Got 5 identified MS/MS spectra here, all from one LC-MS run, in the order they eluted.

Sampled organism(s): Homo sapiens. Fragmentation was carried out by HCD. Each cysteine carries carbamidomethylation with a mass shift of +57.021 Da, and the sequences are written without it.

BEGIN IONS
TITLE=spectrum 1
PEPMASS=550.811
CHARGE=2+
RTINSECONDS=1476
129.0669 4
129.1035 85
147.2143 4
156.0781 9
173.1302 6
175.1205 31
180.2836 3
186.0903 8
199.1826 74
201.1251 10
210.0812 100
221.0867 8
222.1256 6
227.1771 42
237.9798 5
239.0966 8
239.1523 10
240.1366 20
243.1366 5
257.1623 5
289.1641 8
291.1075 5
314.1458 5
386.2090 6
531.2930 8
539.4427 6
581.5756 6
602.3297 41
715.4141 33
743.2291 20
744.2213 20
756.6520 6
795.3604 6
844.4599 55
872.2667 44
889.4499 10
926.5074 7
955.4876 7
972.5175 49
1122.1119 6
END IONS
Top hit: KQEIAEINR
Certainty: high
Modifications: none
Formula: C46H81N15O16
Annotated peaks:
175.12 → y1
239.15 → b2-H2O
240.14 → b2-NH3
257.16 → b2
289.16 → y2
386.21 → b3
531.29 → y4
602.33 → y5
715.41 → y6
844.46 → y7
926.51 → b8
955.49 → y8-NH3
972.52 → y8

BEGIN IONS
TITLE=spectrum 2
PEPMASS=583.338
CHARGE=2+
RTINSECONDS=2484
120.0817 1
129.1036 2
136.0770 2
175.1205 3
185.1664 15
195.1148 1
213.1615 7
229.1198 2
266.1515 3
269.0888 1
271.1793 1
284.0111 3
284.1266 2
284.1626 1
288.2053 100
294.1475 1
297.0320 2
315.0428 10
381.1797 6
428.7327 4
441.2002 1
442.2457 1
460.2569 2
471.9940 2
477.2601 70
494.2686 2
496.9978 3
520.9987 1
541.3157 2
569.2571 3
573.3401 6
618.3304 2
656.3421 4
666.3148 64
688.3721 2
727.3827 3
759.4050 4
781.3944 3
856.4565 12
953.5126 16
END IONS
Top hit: LVPPADIGDLR
Certainty: high
Modifications: none
Formula: C52H88N14O16
Annotated peaks:
175.12 → y1
185.17 → a2
195.11 → internal PP
213.16 → b2
229.12 → internal DI
266.15 → internal PPA
271.18 → y2-NH3
284.13 → internal PAD
288.21 → y2
381.18 → internal PPAD
428.73 → y8++
442.25 → y4-H2O
460.26 → y4
477.26 → y9++
494.27 → internal PPADI
569.26 → internal PADIGD
573.34 → y5
688.37 → y6
759.41 → y7
856.46 → y8
953.51 → y9

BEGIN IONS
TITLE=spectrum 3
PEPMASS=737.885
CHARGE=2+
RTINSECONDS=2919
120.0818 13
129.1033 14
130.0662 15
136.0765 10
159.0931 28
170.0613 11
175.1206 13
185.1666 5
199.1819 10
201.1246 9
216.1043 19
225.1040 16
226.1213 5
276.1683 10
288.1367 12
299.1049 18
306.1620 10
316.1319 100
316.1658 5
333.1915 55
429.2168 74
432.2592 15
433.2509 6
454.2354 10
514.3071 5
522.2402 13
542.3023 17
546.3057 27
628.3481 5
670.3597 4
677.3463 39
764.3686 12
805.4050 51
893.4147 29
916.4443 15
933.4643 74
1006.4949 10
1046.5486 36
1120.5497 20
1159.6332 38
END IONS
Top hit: WELLQQMNVGTR
Certainty: fairly high
Modifications: none
Formula: C64H103N19O19S
Annotated peaks:
159.09 → imm W
175.12 → y1
276.17 → y2
288.14 → a2
316.13 → b2
316.17 → y3-NH3
333.19 → y3
429.22 → b3
432.26 → y4
514.31 → a4
542.30 → b4
546.31 → y5
670.36 → b5
677.35 → y6
805.41 → y7
916.44 → y8-NH3
933.46 → y8
1046.55 → y9
1159.63 → y10

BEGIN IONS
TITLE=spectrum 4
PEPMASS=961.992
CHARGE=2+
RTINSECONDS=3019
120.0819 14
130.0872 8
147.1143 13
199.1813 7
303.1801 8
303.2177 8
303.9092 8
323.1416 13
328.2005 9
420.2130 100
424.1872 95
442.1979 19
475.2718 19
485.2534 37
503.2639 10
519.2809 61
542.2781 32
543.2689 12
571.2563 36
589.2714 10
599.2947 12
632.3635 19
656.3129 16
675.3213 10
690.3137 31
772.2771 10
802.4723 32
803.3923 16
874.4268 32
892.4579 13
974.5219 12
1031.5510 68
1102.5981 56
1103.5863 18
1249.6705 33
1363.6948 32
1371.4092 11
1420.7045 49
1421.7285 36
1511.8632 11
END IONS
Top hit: GLGAGFGGGFAGGDGLLVGSEK
Certainty: fairly high
Modifications: none
Formula: C85H131N23O28
Annotated peaks:
120.08 → imm F
130.09 → y1-NH3
147.11 → y1
420.21 → y4
475.27 → a6
485.25 → b6-H2O
503.26 → b6
519.28 → y5
542.28 → b7-H2O
599.29 → b8-H2O
632.36 → y6
656.31 → b9-H2O
802.47 → y8
803.39 → b10-H2O
874.43 → b11-H2O
974.52 → y10
1031.55 → y11
1363.69 → y15
1420.70 → y16

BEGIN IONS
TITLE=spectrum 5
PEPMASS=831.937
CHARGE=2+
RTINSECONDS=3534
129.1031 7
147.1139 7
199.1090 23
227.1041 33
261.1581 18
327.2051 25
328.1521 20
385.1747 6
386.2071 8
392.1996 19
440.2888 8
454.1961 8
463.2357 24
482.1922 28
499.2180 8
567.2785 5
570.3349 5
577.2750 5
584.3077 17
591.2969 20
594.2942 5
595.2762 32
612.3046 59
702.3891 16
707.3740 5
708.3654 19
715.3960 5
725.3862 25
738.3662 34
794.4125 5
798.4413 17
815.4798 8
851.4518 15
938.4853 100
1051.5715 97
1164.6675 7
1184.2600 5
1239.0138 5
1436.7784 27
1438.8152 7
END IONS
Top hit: PETGNIISLFQAMNK
Certainty: high
Modifications: none
Formula: C73H119N19O23S
Annotated peaks:
129.10 → y1-H2O
147.11 → y1
199.11 → a2
227.10 → b2
261.16 → y2
328.15 → b3
385.17 → b4
386.21 → internal TGNI
392.20 → y3
463.24 → y4
482.19 → b5-NH3
499.22 → b5
584.31 → a6
591.30 → y5
594.29 → b6-H2O
595.28 → b6-NH3
612.30 → b6
707.37 → b7-H2O
708.37 → b7-NH3
725.39 → b7
738.37 → y6
794.41 → b8-H2O
851.45 → y7
938.49 → y8
1051.57 → y9
1436.78 → y13